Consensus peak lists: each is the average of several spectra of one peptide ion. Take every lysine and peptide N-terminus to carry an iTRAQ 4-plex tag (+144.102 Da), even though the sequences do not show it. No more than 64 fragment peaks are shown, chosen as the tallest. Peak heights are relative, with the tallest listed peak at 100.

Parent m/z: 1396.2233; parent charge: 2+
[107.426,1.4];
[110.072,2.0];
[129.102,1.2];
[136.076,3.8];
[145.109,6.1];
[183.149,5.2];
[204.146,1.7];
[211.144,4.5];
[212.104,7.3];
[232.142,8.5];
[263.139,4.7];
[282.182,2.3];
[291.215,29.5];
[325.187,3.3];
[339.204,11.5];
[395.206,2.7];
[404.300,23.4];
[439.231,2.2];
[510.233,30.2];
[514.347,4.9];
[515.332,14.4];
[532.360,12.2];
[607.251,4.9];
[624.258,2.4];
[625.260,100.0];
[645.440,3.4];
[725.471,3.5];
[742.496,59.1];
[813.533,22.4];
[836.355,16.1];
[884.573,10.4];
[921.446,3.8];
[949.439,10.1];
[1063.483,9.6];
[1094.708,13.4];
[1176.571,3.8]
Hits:
1) SYDDPNINLDEYNPLAAPIQIK [0.99]
Molecular formula: C120[13C]6H195N29[15N]2O40
Theoretical neutral mass: 2790.4320 Da
Matched intensity: 97%
Cleavages seen: 16 of 21
Residues the ladder does not order: P5-N6, D10-N13, P14-L15
Interpreted peaks: [(136.076, "immonium Y"), (145.109, "tag ion"), (183.149, "PL-CO internal"), (204.146, "a(1)"), (211.144, "PL internal"), (212.104, "PN internal"), (232.142, "b(1)"), (282.182, "PLA internal"), (291.215, "y(1)"), (325.187, "PNI internal"), (339.204, "PIQ internal"), (395.206, "b(2)"), (404.300, "y(2)"), (439.231, "PNIN internal"), (510.233, "b(3)"), (514.347, "y(3)-H2O"), (515.332, "y(3)-NH3"), (532.360, "y(3)"), (607.251, "b(4)-H2O"), (625.260, "b(4)"), (645.440, "y(4)"), (725.471, "y(5)-NH3"), (742.496, "y(5)"), (813.533, "y(6)"), (836.355, "b(6)"), (884.573, "y(7)"), (921.446, "a(7)"), (949.439, "b(7)"), (1063.483, "b(8)"), (1094.708, "y(9)"), (1176.571, "b(9)")]

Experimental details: Sample from Plasmodium falciparum. Fragmented by HCD.